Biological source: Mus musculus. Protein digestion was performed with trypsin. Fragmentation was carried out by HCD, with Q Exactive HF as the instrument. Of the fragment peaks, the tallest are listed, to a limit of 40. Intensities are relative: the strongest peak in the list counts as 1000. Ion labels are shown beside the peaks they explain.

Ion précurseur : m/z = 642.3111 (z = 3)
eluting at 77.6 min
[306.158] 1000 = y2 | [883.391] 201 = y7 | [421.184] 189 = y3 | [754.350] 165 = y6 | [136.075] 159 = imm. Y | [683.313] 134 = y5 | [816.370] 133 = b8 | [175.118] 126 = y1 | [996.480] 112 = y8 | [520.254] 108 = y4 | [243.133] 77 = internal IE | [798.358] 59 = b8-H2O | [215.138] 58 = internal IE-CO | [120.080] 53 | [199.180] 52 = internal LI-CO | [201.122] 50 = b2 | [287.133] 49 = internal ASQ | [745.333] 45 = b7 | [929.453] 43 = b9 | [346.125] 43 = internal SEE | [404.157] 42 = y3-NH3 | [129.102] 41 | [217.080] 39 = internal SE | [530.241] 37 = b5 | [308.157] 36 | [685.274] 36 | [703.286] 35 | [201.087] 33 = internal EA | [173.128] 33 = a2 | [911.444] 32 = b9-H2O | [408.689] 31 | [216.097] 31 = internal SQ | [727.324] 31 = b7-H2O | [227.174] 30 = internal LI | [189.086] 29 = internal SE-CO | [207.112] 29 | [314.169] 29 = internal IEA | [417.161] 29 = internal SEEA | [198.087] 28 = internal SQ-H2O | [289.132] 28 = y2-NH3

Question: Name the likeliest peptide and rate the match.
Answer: LSEEASQALIEAYVN(+0.98)MR
Posterior probability: 0.99
Also possible: none in contention

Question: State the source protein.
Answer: DNA replication licensing factor MCM4 (Mcm4, P49717), residues 701 to 717.